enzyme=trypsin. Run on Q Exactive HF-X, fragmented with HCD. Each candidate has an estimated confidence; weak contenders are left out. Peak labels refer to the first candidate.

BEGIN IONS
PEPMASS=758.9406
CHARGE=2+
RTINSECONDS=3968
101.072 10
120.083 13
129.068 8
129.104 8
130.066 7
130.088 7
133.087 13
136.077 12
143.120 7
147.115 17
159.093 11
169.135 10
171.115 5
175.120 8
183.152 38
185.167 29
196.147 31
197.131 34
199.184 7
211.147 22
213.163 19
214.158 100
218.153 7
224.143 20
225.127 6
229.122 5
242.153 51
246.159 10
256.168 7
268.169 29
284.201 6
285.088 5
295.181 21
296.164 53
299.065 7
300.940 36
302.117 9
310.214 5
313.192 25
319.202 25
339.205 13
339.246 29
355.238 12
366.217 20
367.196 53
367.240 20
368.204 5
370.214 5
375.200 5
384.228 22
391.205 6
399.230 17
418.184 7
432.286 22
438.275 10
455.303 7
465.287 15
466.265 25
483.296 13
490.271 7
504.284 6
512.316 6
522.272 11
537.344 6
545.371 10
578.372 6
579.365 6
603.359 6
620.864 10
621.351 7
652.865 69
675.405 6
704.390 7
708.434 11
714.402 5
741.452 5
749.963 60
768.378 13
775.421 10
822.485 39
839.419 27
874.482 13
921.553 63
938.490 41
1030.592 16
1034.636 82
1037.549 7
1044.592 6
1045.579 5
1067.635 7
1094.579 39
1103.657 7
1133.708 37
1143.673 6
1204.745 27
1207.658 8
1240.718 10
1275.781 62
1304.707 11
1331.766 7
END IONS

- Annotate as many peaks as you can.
  imm(F) = 120.083; y1 = 175.120; a2 = 185.167; b2 = 213.163; y2 = 246.159; b3 = 310.214; y3 = 375.200; y4 = 522.272; y12-CH4SO^2 = 620.864; y5 = 621.351; y12^2 = 652.865; y6 = 768.378; y7-CH4SO = 775.421; y7 = 839.419; y8-CH4SO = 874.482; y8 = 938.490; y9 = 1037.549; y10 = 1094.579; y11 = 1207.658; y12-CH4SO = 1240.718; y12 = 1304.707

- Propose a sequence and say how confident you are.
  IVPLGVVAM(ox)VFEAR (near certain, 99%)

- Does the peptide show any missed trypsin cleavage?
  Zero missed sites.